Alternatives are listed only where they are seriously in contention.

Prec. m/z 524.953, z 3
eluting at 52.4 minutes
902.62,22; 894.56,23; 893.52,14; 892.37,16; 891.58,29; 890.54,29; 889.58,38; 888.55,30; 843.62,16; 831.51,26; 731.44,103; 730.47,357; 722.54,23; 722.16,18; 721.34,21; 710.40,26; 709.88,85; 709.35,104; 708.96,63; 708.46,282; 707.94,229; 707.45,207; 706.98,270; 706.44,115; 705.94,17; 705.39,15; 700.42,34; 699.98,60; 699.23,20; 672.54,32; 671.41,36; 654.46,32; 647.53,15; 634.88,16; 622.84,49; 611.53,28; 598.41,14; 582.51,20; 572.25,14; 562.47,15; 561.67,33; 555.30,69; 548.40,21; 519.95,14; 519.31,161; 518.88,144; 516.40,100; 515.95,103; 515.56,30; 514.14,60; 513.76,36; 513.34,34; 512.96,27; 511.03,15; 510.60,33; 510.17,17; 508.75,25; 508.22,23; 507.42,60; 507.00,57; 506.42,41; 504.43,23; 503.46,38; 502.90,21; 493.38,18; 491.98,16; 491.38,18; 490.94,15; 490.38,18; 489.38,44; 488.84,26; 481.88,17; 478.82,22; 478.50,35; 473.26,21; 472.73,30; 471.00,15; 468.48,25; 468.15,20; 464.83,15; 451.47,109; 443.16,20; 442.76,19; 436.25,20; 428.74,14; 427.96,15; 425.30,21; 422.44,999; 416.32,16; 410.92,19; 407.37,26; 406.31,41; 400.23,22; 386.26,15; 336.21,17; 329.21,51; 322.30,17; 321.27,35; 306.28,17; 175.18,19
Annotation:
m/z 329.21: y3
m/z 422.44: y8^2
m/z 730.47: b3
m/z 831.51: b4
m/z 519.31: prec-18^3
m/z 731.44: b3 iso1
Potential peptides:
1. (tmtpro)-YFDTAVSRPGR | 98%
Modified residues: a TMTpro tag on the N-terminus
Molecular formula: C64[13C]7H110N18[15N]2O20
Calculated monoisotopic mass: 1571.8381 Da
Explained intensity: 30%
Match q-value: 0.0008
Observed mass: 1571.837 Da

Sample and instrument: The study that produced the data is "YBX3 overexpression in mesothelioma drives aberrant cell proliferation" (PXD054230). Sample from Homo sapiens. The peptides result from digestion with trypsin. The instrument in this experiment was Orbitrap Fusion Lumos; ions were fragmented by CID. Fragment tolerance: 0.5 m/z.